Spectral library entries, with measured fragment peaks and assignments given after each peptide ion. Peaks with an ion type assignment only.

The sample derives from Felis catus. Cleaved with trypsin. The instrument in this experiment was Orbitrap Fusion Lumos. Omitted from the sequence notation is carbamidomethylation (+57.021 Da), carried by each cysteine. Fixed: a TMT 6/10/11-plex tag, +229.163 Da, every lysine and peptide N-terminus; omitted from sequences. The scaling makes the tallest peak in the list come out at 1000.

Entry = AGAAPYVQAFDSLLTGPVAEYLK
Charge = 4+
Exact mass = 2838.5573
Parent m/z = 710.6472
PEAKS
760.4196 [1000] (b6);
500.3036 [821] (b4);
376.2760 [609] (y1);
489.3603 [524] (y2);
859.4872 [507] (b7);
652.4244 [486] (y3);
852.5047 [413] (y5);
781.4662 [408] (y4);
1048.6226 [244] (y7);
987.5483 [201] (b8);
732.4233 [198] (a6);
1105.6460 [185] (y8);
136.0755 [167] (immonium Y);
1058.5829 [134] (b9);
1206.6895 [124] (y9);
120.0807 [116] (immonium F);
429.2677 [105] (b3);
228.1339 [94] (int. VQ);
230.1709 [76] (intact tag);
200.1029 [73] (int. QA);
215.1386 [66] (int. LT);
155.0818 [63] (int. GP);
101.0708 [52] (immonium Q);
325.1884 [50] (int. GPVA);
203.0664 [48] (int. DS)
//
P(correct): 99%

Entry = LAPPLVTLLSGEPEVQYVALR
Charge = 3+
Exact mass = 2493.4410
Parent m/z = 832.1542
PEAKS
1074.5922 [1000] (y9);
721.4801 [923] (b5);
414.2909 [444] (b2);
1347.6885 [407] (y12);
903.5852 [351] (b7-H2O);
1260.6560 [335] (y11);
820.5480 [241] (b6);
921.5958 [222] (b7);
183.1123 [147] (int. VT-H2O);
227.1021 [145] (int. EP);
848.4987 [139] (y7);
1460.7729 [127] (y13);
749.4296 [116] (y6);
511.3436 [107] (b3);
175.1184 [106] (y1);
1203.6348 [105] (y10);
1034.6798 [101] (b8);
343.2542 [86] (b1);
693.4861 [83] (a5);
359.2398 [82] (y3);
201.1228 [76] (int. VT);
326.1707 [72] (int. PEV);
230.1698 [68] (intact tag);
621.3718 [66] (y5);
407.2650 [65] (int. PPLV);
199.1071 [53] (int. EP-CO);
215.1384 [50] (int. TL);
617.2916 [45] (int. PEVQY);
977.5377 [42] (y8);
454.2283 [42] (int. PEVQ);
187.1435 [38] (int. TL-CO);
458.3078 [38] (y4);
1147.7672 [38] (b9);
1057.5750 [35] (y9-NH3);
537.8007 [32] (y9²⁺);
274.1031 [31] (int. SGE);
391.1975 [30] (int. VQY);
1420.8566 [29] (b12);
308.1964 [29] (int. PPL);
386.2954 [26] (a2);
792.5547 [26] (a6);
315.2587 [23] (a1);
284.1228 [23] (int. GEP);
1185.6155 [23] (y10-H2O);
508.3099 [22] (int. PPLVT);
716.3613 [22] (int. PEVQYV);
1242.6392 [21] (y11-H2O)
//
P(correct): 99%

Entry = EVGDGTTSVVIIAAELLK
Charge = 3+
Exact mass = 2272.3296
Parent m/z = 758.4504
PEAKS
376.2753 [1000] (y1);
489.3589 [928] (y2);
1174.6101 [596] (b10);
802.5215 [569] (y5);
1075.5420 [559] (b9);
958.4641 [482] (b8-H2O);
602.4426 [453] (y3);
873.5582 [451] (y6);
731.4848 [377] (y4);
976.4752 [285] (b8);
1287.6901 [263] (b11);
986.6408 [214] (y7);
230.1699 [196] (intact tag);
1057.5293 [137] (b9-H2O);
889.4420 [127] (b7);
788.3964 [120] (b6);
630.3301 [118] (b4);
1099.7233 [91] (y8);
687.3477 [77] (b5);
227.1752 [65] (int. II);
871.4353 [63] (b7-H2O);
213.1591 [56] (int. VI);
713.4725 [54] (y4-H2O);
1198.7939 [51] (y9);
201.0865 [50] (int. AE);
272.1244 [47] (int. VGD);
385.2074 [42] (int. IAAE);
199.1801 [40] (int. II-CO);
326.2436 [39] (int. VII);
359.2130 [35] (b1);
298.2122 [34] (int. IIA);
1047.5488 [34] (a9)
//
P(correct): 99%

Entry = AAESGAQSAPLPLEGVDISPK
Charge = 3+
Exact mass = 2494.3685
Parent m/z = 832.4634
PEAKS
473.3286 [1000] (y2);
560.3604 [663] (y3);
1002.5032 [567] (b9);
376.2759 [515] (y1);
1212.6412 [466] (b11);
230.1700 [466] (intact tag);
788.4719 [418] (y5);
931.4707 [411] (b8);
716.3772 [388] (b6);
673.4462 [385] (y4);
645.3403 [316] (b5);
183.1492 [313] (int. PL-CO);
984.4929 [271] (b9-H2O);
944.5600 [256] (y7);
211.1440 [249] (int. PL);
1283.7401 [236] (y10);
844.4374 [229] (b7);
340.1866 [220] (int. PLE);
913.4525 [214] (b8-H2O);
611.3027 [177] (int. PLEGVD);
974.5067 [155] (a9);
501.2845 [130] (b3);
1493.8860 [129] (y12);
397.2081 [126] (int. PLEG);
688.3821 [113] (a6);
1073.6044 [112] (y8)
//
P(correct): 99%